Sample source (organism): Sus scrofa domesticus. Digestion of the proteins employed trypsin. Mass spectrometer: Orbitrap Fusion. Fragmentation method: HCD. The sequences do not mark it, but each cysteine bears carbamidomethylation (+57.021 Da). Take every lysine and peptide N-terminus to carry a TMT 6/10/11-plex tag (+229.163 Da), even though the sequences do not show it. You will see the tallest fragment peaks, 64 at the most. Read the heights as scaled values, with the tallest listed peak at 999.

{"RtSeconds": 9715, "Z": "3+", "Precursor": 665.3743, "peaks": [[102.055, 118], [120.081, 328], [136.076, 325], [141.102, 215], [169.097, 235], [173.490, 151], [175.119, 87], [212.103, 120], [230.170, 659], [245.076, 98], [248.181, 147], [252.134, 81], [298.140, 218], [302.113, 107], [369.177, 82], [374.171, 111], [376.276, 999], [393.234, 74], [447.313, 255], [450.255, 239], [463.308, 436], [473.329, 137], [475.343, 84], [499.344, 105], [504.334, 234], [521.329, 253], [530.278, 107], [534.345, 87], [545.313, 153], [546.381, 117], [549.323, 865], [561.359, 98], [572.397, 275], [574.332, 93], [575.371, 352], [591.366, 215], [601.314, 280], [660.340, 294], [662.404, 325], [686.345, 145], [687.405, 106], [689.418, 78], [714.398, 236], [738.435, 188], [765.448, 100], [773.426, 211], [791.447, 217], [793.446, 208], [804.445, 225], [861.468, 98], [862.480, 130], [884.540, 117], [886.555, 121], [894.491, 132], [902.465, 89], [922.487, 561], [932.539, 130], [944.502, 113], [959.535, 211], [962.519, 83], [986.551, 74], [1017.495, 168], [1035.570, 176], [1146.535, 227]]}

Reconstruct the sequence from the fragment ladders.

Precursor m/z 665.3743 at 3+ works out to 1993.101 Da neutral mass.

y ions in order from the C-terminus, measured from water plus a proton (19.018):
y1 376.276: +357.258 = K(+229.16)
y2 463.308: +87.032 = S
y3 591.366: +128.058 = Q
y4 662.404: +71.038 = A
y5 791.447: +129.043 = E
y6 862.480: +71.033 = A
y7 959.535: +97.055 = P
Between the last y ion and the whole peptide (MH+): 1034.57 = a gap, not read here

Start at 1.007 (a proton) and follow the b series from the N-terminus:
b1 393.234: +392.227 = Y with the terminal +229.16
b2 450.255: +57.021 = G
b3 549.323: +99.068 = V
b5 793.446: +244.123 = tentatively F + P, or L/I + M, order unknown
b6 922.487: +129.041 = E
b7 1035.570: +113.083 = L/I

So far the sequence reads YGV<244.123>ELPAEAQSK, with masses in place of the unread parts. I and L are not distinguished.

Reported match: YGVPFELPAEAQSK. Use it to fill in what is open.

- PF: calculated 244.121, observed 244.123
Whole peptide: calculated 1993.093 Da, measured 1993.101.

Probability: 99%
Peak assignments:
y1	376.276
y2	463.308
y3	591.366
y4	662.404
y5	791.447
y6	862.480
y7	959.535
b1	393.234
b2	450.255
b3	549.323
b5	793.446
b6	922.487
b7	1035.570
a3	521.329
a5	765.448
a6	894.491
PA-CO internal	141.102
PA internal	169.097
PAE internal	298.140
PAEA internal	369.177
PFE internal	374.171
immonium E	102.055
immonium F	120.081
immonium Y	136.076
intact tag	230.170